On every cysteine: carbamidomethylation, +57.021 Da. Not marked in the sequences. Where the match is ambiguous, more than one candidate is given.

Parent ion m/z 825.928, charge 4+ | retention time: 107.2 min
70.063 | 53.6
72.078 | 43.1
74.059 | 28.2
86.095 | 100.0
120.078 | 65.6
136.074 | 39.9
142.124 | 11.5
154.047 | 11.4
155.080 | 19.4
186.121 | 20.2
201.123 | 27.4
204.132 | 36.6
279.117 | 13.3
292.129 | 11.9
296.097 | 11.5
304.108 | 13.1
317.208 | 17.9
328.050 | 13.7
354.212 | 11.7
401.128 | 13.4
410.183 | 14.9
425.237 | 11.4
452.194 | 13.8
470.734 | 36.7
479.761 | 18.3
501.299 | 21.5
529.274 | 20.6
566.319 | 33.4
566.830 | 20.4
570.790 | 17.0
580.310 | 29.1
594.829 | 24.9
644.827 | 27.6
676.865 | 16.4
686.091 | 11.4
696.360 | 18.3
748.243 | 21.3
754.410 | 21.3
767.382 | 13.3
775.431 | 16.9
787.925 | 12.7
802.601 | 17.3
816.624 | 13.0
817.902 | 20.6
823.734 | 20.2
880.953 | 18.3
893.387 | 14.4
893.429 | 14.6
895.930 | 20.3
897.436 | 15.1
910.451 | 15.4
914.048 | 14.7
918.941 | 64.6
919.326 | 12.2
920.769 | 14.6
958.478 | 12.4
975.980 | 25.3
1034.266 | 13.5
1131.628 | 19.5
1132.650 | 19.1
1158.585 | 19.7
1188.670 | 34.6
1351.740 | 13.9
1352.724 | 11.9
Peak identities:
74.059  y1^2+
204.132  y2
1131.628  y10
566.319  y10^2+
1188.670  y11
594.829  y11^2+
1351.740  y12
501.299  b4
958.478  b9
529.274  b10^2+
1158.585  b11
767.382  b14^2+
817.902  b15^2+
918.941  b17^2+
186.121  y2-H2O
470.734  b9-H2O^2+
570.790  b11-H2O^2+
155.080  int GP
201.123  int VT
70.063  imm. P
72.078  imm. V
86.095  imm. L/I
120.078  imm. F
136.074  imm. Y
Top candidate: LIHHAVDS[+27.9949]GVTFLDTSDLYGPFTNEILLGK
Est. probability: 0.30

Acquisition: Taxon: Morus alba. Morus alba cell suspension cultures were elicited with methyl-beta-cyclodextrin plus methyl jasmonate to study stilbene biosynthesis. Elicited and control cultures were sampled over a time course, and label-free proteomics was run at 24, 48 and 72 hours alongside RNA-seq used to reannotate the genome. The peptides come from proteins digested with trypsin. Instrument: 6550 iFunnel Q-TOF LC/MS, CID.